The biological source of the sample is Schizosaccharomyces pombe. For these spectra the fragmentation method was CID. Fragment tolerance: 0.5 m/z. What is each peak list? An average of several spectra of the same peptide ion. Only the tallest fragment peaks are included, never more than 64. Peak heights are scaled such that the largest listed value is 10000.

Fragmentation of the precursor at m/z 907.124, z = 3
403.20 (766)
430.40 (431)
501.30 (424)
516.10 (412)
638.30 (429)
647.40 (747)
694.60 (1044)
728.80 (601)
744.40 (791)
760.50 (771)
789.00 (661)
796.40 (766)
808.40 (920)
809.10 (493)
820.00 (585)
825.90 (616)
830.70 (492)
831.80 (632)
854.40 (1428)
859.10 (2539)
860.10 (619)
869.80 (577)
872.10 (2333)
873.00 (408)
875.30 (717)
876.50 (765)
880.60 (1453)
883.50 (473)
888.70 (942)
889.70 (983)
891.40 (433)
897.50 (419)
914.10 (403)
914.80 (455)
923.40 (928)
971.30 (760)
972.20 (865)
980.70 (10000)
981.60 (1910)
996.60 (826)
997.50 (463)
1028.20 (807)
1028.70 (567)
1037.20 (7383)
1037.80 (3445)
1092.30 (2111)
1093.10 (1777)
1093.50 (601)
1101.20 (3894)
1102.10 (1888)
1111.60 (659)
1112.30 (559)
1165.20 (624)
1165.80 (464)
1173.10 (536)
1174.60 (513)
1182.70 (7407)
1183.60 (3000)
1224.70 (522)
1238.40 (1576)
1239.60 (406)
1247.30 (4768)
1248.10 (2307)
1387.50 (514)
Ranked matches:
1. LLEYQLDQTEVYLDLSGTHAASPR, 0.99
Mods: none; Theoretical neutral mass: 2718.3501 Da; Share of listed intensity explained: 55%; Backbone bonds with an ion: 15 of 23; Order taken from the database: E10-V11, Y12-L13, G17-T18, H19-A20, A21-R24
Annotation: 430.40 -> y4, 638.30 -> y6, 647.40 -> b5, 694.60 -> y13^2, 760.50 -> b6, 796.40 -> y8, 808.40 -> y15^2, 859.10 -> y16^2, 883.50 -> y9, 923.40 -> y17^2, 980.70 -> y18^2, 996.60 -> y10, 997.50 -> y10 M+1, 1028.20 -> y19-H2O^2, 1037.20 -> y19^2, 1092.30 -> y20-H2O^2, 1101.20 -> y20^2, 1111.60 -> y11, 1182.70 -> y21^2, 1238.40 -> y22-H2O^2 or y22-NH3^2, 1247.30 -> y22^2